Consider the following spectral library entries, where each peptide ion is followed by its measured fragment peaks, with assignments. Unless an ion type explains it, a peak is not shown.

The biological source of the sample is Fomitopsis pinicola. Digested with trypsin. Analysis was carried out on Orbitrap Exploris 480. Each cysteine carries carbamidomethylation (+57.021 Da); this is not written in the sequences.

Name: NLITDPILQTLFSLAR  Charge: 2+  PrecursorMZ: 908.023
120.082 9 immonium F
175.118 12 y_1
200.140 58 a_2
228.134 59 b_2
246.155 6 y_2
324.192 7 b_3-NH3
341.219 35 b_3
807.474 20 y_7
935.536 17 y_8
1048.611 18 y_9
1258.746 100 y_11
1373.763 25 y_12
1474.841 45 y_13
Confidence: confident, 99%

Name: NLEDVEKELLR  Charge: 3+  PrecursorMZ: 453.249
175.119 78 y_1
200.139 100 a_2
211.110 15 b_2-NH3
288.203 49 y_2
329.718 24 y_5++
344.145 11 internal-EDV
385.233 40 y_6-H2O++
401.286 62 y_3
443.774 30 y_7++
501.284 51 y_8++
530.328 90 y_4
556.803 65 y_9-H2O++
565.804 52 y_9++
658.423 64 y_5
770.450 14 y_6-NH3
787.472 64 y_6
1001.564 17 y_8
Confidence: confident, 99%

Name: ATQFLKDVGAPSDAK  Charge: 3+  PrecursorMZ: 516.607
120.081 24 immonium F
129.103 100 y_1-H2O
130.086 17 y_1-NH3
145.097 40 a_2
147.113 30 y_1
155.082 31 b_2-H2O
173.092 24 b_2
200.139 14 y_2-H2O
218.149 64 y_2
259.136 13 y_5++
333.180 16 y_3
494.263 13 y_10++
499.252 14 y_5-H2O
588.292 15 y_6
645.320 35 y_7
672.375 22 b_6-NH3
859.421 32 y_9
987.501 13 y_10
Confidence: confident, 99%

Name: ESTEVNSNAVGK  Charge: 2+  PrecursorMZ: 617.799
129.103 13 y_1-H2O
130.087 4 y_1-NH3
147.113 9 y_1
186.124 10 y_2-H2O
187.108 4 y_2-NH3
189.087 25 a_2
199.072 25 b_2-H2O
202.082 6 internal-NS
203.104 15 internal-TE-CO
204.134 66 y_2
213.087 22 internal-TE-H2O
217.082 15 b_2
229.119 5 internal-EV
231.098 38 internal-TE
273.119 8 internal-SNA
285.154 6 internal-NAV
300.119 32 b_3-H2O
303.202 25 y_3
316.125 6 internal-NSN
318.132 8 b_3
330.168 5 internal-TEV
374.241 14 y_4
387.163 23 internal-NSNA
429.162 25 b_4-H2O
447.173 6 b_4
488.287 10 y_5
500.760 6 y_10-H2O++
575.315 33 y_6
671.345 5 y_7-H2O
672.333 14 y_7-NH3
689.358 100 y_7
771.408 8 y_8-NH3
788.427 78 y_8
899.458 6 y_9-H2O
914.383 8 b_9-H2O
917.468 30 y_9
1018.520 18 y_10
Confidence: confident, 99%